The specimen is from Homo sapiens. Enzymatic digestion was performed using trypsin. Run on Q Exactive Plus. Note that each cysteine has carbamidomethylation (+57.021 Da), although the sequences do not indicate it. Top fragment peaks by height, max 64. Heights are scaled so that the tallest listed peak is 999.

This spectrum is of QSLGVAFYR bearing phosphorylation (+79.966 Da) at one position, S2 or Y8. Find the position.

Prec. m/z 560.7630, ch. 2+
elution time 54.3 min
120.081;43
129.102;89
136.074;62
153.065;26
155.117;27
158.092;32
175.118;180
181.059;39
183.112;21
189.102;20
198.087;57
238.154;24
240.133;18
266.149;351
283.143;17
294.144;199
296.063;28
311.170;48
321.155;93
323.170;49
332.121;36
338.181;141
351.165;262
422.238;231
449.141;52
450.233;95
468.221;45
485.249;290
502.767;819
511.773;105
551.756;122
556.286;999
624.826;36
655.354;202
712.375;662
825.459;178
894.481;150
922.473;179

It is on S2, making the peptide QS[Phospho]LGVAFYR. The fragment evidence, y3 at 485.249, y4 at 556.286 and y6 at 712.375, agrees with S2 but not with Y8.

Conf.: 99%
Explained peaks: 120.081 immonium F | 136.074 immonium Y | 158.092 y1-NH3 | 175.118 y1 | 198.087 b2-H3PO4 | 296.063 b2 | 311.170 b3-H3PO4 | 321.155 y2-NH3 | 338.181 y2 | 449.141 b4-NH3 | 468.221 y3-NH3 | 485.249 y3 | 511.773 p-H3PO4++ | 551.756 p-H2O++ | 556.286 y4 | 655.354 y5 | 712.375 y6 | 825.459 y7 | 894.481 y8-H3PO4